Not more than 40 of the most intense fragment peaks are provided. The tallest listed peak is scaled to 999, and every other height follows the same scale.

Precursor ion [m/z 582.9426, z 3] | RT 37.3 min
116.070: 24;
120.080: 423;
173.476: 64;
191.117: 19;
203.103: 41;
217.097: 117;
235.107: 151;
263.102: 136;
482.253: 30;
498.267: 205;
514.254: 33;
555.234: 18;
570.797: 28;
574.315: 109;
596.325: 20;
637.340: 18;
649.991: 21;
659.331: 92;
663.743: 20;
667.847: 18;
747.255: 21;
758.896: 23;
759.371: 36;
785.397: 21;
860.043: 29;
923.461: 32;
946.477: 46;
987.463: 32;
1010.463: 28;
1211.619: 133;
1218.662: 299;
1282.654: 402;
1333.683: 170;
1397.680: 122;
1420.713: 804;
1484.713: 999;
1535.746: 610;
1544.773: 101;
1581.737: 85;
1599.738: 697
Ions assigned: y1+ 116.070, imm F 120.080, a2+ 235.107, b2+ 263.102, y8-CH4SO++ 482.253, y4+ 498.267, y8++ 514.254, y9++ 570.797, y8-NH3+ 1010.463, y10+ 1211.619, y11-CH4SO+ 1218.662, y11+ 1282.654, y12-CH4SO+ 1333.683, y12+ 1397.680, y13-CH4SO+ 1420.713, y13+ 1484.713, y14-CH4SO+ 1535.746, y14-H2O+ 1581.737, y14+ 1599.738
Suggested sequence: FDSDAAIPRM(ox)EPREP [almost certain, 99%]
PTMs: oxidation on M10; Matched intensity: 86%; Cleavages seen: 9 of 14; From protein: HLA class I histocompatibility antigen, alpha chain F (HLA-F, P30511); Position in protein: 57-71; Protein's organism: Homo sapiens; Order taken from the database: P8-E11, P12-E14

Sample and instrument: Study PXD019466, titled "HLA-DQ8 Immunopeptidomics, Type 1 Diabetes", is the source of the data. The sample analysed here came from Homo sapiens. Sample details: material: B lymphoblastoid cells (EBV-transformed), HLA-DQ8 immunopurified peptides; extract: anti-HLA-DQ immunoaffinity, acid elution. These peptides were analyzed without prior protease digestion. MS instrument: Orbitrap Fusion.